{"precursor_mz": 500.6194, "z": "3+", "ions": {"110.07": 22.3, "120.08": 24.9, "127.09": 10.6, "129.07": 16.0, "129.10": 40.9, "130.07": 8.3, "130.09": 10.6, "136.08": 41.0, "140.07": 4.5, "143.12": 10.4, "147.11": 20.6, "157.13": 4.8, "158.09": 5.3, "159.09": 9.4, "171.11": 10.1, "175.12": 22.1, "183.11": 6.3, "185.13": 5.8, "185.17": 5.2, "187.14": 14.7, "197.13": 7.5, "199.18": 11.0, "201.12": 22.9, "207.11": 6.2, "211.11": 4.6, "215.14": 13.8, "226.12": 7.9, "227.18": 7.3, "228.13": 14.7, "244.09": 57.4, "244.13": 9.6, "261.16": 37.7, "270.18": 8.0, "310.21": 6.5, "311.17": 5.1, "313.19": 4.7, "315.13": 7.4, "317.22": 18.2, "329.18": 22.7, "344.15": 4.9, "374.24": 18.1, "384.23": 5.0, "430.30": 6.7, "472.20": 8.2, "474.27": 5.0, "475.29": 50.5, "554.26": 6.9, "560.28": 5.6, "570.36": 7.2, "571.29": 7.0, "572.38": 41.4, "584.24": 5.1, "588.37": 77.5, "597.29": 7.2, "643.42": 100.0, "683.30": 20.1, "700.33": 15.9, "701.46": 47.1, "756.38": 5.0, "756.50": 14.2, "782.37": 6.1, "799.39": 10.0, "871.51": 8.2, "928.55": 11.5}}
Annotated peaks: 147.11: y1 +K, 475.29: y4 +EKA, 588.37: y5 +L, 701.46: y6 +I, 799.39: b7, 129.10: y1-H2O, 130.09: y1-NH3, 201.12: y2-NH3, 570.36: y5-H2O, 782.37: b7-NH3, 311.17: internal EKA-H2O, 329.18: internal EKA, 344.15: internal VED
Peptide call: EGVEDRLILEKAK
Reliability: 0.90
Chemical formula: C65H114N18O22
Explained intensity: 31%
Cleavages seen: 4 of 12
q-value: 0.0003
Protein match: YniB family protein (HWQ14_18290, A0A7H8UIB3)
Residues: 117-129
Organism: Enterobacter cloacae

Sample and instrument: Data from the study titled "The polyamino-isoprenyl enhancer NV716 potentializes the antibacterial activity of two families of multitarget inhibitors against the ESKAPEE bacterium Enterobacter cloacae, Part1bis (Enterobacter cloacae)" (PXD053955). This one is from Enterobacter cloacae. The digestion used trypsin. Data were collected on Q Exactive Plus. Processing: isotope clusters collapsed and converted to charge 1; other peaks left as measured.